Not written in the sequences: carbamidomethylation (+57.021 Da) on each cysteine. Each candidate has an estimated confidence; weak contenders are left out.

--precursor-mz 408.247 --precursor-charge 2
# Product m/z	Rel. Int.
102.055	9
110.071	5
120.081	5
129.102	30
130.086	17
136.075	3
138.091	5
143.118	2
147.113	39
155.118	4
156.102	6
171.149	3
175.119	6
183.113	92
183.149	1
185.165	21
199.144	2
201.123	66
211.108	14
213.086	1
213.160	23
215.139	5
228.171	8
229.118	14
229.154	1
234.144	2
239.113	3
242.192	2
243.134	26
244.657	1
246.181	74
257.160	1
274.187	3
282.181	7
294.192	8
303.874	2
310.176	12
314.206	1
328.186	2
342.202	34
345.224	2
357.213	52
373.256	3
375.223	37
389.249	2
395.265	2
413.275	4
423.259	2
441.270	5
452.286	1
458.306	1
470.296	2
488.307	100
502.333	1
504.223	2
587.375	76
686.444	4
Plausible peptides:
1. EVVLEVK	near certain, 99%
Modifications: none; Calculated mass: 814.4800 Da; Bonds covered: 6 of 6; Source protein: Alpha-1-syntrophin (SNTA1, Q13424); Residues: 161-167; Species: Homo sapiens; Observed mass: 814.479 Da
Annotation: {"102.055": "a_1", "129.102": "y_1-H2O", "130.086": "y_1-NH3", "147.113": "y_1", "171.149": "int(VV-CO)", "185.165": "int(VL-CO)", "199.144": "int(VV)", "201.123": "a_2", "211.108": "b_2-H2O", "213.160": "int(VL)", "215.139": "int(LE-CO)", "228.171": "y_2-H2O", "229.118": "b_2", "229.154": "y_2-NH3", "243.134": "int(LE)", "244.657": "y_4 2+", "246.181": "y_2", "294.192": "y_5 2+", "310.176": "b_3-H2O", "328.186": "b_3", "342.202": "int(VLE)", "357.213": "y_3-H2O", "375.223": "y_3", "413.275": "a_4", "423.259": "b_4-H2O", "441.270": "b_4", "470.296": "y_4-H2O", "488.307": "y_4", "587.375": "y_5", "686.444": "y_6"}

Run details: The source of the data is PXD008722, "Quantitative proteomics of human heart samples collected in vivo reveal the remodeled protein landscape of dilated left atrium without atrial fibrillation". The origin of the sample is Homo sapiens. Sample conditions: material: right atrium biopsy; clinical group: mitral valve regurgitation; fraction: 3. The digesting enzyme was trypsin. Note that the data were acquired on Q Exactive with HCD fragmentation.